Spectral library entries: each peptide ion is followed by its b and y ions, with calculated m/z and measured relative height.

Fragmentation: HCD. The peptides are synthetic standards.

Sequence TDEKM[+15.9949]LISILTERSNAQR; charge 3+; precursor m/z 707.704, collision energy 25
(953.015, 18) <y16++>
(888.493, 27) <y15++>
(824.446, 100) <y14++>
(750.928, 91) <y13++>
(694.386, 82) <y12++>
(637.844, 64) <y11++>
(621.255, 9) <b5>
(474.219, 9) <b4>
(346.124, 18) <b3>
(217.082, 18) <b2>
(175.119, 9) <y1>

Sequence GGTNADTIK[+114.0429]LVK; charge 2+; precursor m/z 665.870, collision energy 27
(1184.627, 11) <b11>
(1115.642, 22) <y9>
(1085.559, 8) <b10>
(1001.599, 59) <y8>
(972.474, 8) <b9>
(930.562, 100) <y7>
(815.535, 38) <y6>
(730.337, 6) <b8>
(714.487, 20) <y5>
(637.359, 8) <y11++>
(617.253, 5) <b7>
(608.848, 20) <y10++>
(601.403, 33) <y4>
(558.325, 16) <y9++>
(516.205, 6) <b6>
(501.303, 3) <y8++>
(401.178, 18) <b5>
(359.265, 24) <y3>
(330.141, 6) <b4>
(246.181, 20) <y2>
(216.098, 18) <b3>
(147.113, 34) <y1>
(115.050, 2) <b2>

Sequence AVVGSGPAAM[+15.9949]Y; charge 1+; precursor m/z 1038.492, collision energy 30
(868.387, 20) <y9>
(769.319, 28) <y8>
(710.383, 20) <b9>
(639.346, 11) <b8>
(625.265, 59) <y6>
(568.244, 100) <y5>
(400.154, 20) <y3>
(329.117, 41) <y2>
(171.113, 10) <b2>

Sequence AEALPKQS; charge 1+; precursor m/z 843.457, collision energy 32
(738.414, 13) <b7>
(643.377, 4) <y6>
(572.340, 8) <y5>
(459.256, 100) <y4>
(385.208, 3) <b4>
(362.203, 10) <y3>
(272.124, 39) <b3>
(234.108, 19) <y2>
(201.087, 14) <b2>